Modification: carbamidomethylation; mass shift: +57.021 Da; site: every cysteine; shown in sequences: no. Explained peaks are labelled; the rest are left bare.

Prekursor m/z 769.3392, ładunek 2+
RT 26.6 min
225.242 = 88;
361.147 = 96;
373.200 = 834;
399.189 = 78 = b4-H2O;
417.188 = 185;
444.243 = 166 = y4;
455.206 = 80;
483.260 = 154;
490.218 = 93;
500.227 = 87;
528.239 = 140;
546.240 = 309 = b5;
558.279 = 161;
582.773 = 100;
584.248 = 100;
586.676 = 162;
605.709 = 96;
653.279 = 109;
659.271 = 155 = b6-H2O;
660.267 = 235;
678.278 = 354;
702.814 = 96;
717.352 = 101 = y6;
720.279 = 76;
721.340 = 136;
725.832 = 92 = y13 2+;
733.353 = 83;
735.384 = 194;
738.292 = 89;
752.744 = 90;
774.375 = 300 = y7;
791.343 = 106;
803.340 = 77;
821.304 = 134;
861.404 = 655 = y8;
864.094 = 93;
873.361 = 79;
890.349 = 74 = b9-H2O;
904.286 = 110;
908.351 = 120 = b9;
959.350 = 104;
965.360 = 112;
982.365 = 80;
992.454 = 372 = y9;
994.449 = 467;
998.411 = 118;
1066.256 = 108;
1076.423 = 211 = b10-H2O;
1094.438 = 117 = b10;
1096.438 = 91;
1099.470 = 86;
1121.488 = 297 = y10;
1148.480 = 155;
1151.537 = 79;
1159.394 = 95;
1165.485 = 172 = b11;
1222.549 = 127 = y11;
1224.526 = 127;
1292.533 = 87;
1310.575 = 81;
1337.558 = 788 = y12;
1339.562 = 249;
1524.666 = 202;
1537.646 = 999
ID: SLDTEMSGSWAPEK
Conf.: 99%
Elemental formula: C65H100N16O25S | Monoisotopic mass: 1536.6766 Da | Precursor mass error: -8.3 ppm | Cleavages seen: 11 of 13 | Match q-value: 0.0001 | Source protein: Uncharacterized protein (PDIGIT_LOCUS8243, A0A9W4XRS5) | Protein positions: 87-100 | Precursor neutral mass: 1536.664 Da | Residues whose order the peaks leave open: P12-K14

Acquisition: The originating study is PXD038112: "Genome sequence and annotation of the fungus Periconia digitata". The sample under study is from Periconia digitata. Conditions of this sample: strain: Y3 (CNCM I-4278); material: mycelium. Digest: trypsin. The mass spectrometer was timsTOF Pro.